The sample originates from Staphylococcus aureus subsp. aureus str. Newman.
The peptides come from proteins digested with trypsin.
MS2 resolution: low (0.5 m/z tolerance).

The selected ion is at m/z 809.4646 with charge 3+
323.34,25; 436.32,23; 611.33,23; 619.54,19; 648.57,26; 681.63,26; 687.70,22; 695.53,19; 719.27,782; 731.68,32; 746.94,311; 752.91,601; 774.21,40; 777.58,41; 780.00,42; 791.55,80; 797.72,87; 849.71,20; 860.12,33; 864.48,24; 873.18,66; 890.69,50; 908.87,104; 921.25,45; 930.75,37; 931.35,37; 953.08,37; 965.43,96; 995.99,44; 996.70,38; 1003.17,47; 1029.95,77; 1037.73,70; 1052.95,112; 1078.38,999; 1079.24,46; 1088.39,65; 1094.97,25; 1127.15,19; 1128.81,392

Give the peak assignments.
323.34,y3+
436.32,y4+
648.57,y6+
777.58,y7+
890.69,y8+
1037.73,y9+
873.18,y15++
908.87,y16++
965.43,y17++
1029.95,y18++
1078.38,y19++
719.27,y19+++
1128.81,y20++
752.91,y20+++
611.33,b6+
1052.95,b19++
1088.39,b20++
746.94,y20-H2O+++

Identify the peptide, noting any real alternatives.
AVTPELAEQLHSIFLEVIIAPK[Label:13C(6)15N(2)] [0.99]